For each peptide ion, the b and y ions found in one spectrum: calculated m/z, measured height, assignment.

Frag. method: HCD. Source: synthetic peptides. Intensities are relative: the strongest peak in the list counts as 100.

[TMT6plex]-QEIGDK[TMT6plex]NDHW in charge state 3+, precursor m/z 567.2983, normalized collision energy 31
205.097 4 y1
342.156 8 y2
358.229 3 b1
457.183 1 y3
464.746 4 y5^2+
487.271 10 b2
550.770 2 y7^2+
565.335 7 b6^2+
571.226 1 y4
600.355 4 b3
607.312 2 y8^2+
622.356 9 b7^2+
657.377 3 b4
679.869 100 b8^2+
748.399 20 b9^2+
772.404 16 b5
1100.532 1 y7

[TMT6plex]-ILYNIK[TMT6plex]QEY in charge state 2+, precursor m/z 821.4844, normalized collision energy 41
182.081 2 y1
343.254 100 b1
439.182 2 y3
456.338 61 b2
602.397 12 b6^2+
619.402 43 b3
666.426 5 b7^2+
730.948 3 b8^2+
733.445 84 b4
796.440 32 y4
846.529 25 b5
909.524 13 y5
1023.567 14 y6
1186.631 8 y7
1299.715 12 y8

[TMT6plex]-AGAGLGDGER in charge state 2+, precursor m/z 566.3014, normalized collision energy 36
175.119 43 y1
301.207 16 b1
358.229 7 b2
361.183 100 y3
429.266 9 b3
486.287 16 b4
599.371 16 b5
656.393 8 b6
703.337 3 y7
771.420 67 b7
774.374 3 y8
828.441 10 b8
831.396 14 y9
957.484 13 b9

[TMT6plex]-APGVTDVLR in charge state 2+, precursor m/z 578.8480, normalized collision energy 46
175.119 100 y1
288.203 12 y2
301.207 57 b1
387.271 67 y3
398.260 3 b2
455.282 38 b3
502.298 6 y4
554.350 22 b4
603.346 5 y5
655.398 6 b5
702.414 3 y6
759.436 9 y7
770.425 51 b6
856.489 26 y8
869.493 3 b7

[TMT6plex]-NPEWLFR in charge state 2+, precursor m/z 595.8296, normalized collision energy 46
175.119 75 y1
322.187 13 y2
344.213 83 b1
435.271 9 y3
441.266 11 b2
570.308 100 b3
621.351 31 y4
750.393 4 y5
756.388 25 b4
847.446 19 y6
869.472 2 b5

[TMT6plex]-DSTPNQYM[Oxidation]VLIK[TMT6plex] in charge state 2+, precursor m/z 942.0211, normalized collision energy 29
345.197 50 b1
376.276 100 y1
432.229 28 b2
489.360 44 y2
533.277 89 b3
602.444 44 y3
675.886 6 y9^2+
701.512 17 y4
744.373 17 b5
848.548 6 y5
872.431 28 b6
1011.611 11 y6
1035.495 28 b7
1182.530 11 b8
1281.598 17 b9
1350.765 33 y9
1394.682 22 b10
1507.766 22 b11
1538.845 6 y11

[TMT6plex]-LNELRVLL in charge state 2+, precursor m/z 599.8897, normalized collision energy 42
132.102 7 y1
245.186 15 y2
343.254 29 b1
344.254 6 y3
428.266 66 b5^2+
428.766 35 y7^2+
457.297 37 b2
477.800 10 b6^2+
500.355 24 y4
534.342 6 b7^2+
586.340 100 b3
613.440 40 y5
699.424 24 b4
742.482 4 y6
856.525 19 y7

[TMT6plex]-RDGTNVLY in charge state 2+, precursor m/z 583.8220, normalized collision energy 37
182.081 17 y1
295.165 9 y2
330.187 3 b4^2+
386.271 4 b1
387.209 100 b5^2+
436.743 36 b6^2+
493.285 13 b7^2+
501.298 6 b2
659.367 4 b4
773.410 68 b5
872.479 23 b6
985.563 4 b7

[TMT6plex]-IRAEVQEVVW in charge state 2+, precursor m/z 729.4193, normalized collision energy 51
205.097 58 y1
343.254 58 b1
399.755 13 b5^2+
463.785 58 b6^2+
499.355 27 b2
528.306 11 b7^2+
570.393 9 b3
699.435 100 b4
798.503 58 b5
926.562 42 b6
1055.605 24 b7

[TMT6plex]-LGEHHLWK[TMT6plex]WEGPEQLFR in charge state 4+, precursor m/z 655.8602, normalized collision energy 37
175.119 21 y1
322.187 5 y2
333.692 7 b4^2+
343.254 14 b1
400.276 14 b2
402.222 28 b5^2+
435.271 4 y3
458.764 8 b6^2+
487.291 3 b8^3+
529.318 81 b3
549.317 1 b9^3+
551.803 1 b7^2+
563.330 12 y4
611.338 3 b11^3+
652.354 2 y13^3+
666.377 100 b4
686.704 2 b13^3+
692.373 5 y5
729.390 1 b14^3+
730.432 7 b8^2+
759.917 14 y10^2+
789.425 9 y6
803.436 8 b5
846.447 38 y7
852.957 29 y11^2+
909.499 17 y12^2+
916.520 6 b6
975.489 12 y8
978.028 2 y13^2+
1029.552 3 b13^2+
1102.599 1 b7
1161.569 19 y9
1518.827 1 y10

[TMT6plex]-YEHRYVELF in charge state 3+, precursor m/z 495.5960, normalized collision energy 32
166.086 18 y1
279.170 2 y2
408.222 5 b4^2+
489.753 5 b5^2+
522.276 4 b2
539.288 11 b6^2+
603.809 100 b7^2+
660.351 14 b8^2+
1206.610 2 b7

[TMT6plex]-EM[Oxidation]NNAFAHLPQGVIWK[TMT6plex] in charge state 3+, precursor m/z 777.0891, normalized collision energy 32
359.213 2 b1
376.276 26 y1
506.248 1 b2
528.824 32 y7^2+
562.355 50 y2
580.771 100 b8^2+
585.366 7 y8^2+
620.291 1 b3
637.313 30 b9^2+
653.895 3 y9^2+
675.439 36 y3
734.334 4 b4
749.869 3 b11^2+
774.508 7 y4
805.371 16 b5
827.914 4 b13^2+
831.529 25 y5
884.456 2 b14^2+
952.440 14 b6
1023.477 55 b7
1056.640 99 y7
1160.536 10 b8
1169.724 6 y8
1273.620 6 b9
1306.783 1 y9

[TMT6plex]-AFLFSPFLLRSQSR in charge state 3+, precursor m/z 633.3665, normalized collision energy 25
175.119 53 y1
301.207 42 b1
448.276 18 b2
477.242 41 y4
561.360 48 b3
669.370 26 y11^2+
708.428 47 b4
711.429 26 b10^2+
725.912 36 y12^2+
746.427 15 y6
795.460 81 b5
799.446 100 y13^2+
818.974 26 b12^2+
862.490 74 b13^2+
1039.581 45 b7

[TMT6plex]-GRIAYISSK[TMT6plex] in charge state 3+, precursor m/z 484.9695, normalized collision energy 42
222.150 35 b2^2+
287.192 4 b1
314.211 13 b4^2+
376.276 49 y1
395.742 17 b5^2+
443.293 6 b2
452.284 3 b6^2+
463.308 50 y2
495.800 7 b7^2+
550.340 100 y3
627.414 8 b4
663.424 29 y4
790.477 10 b5
826.487 7 y5
897.524 6 y6
903.561 3 b6
1010.608 4 y7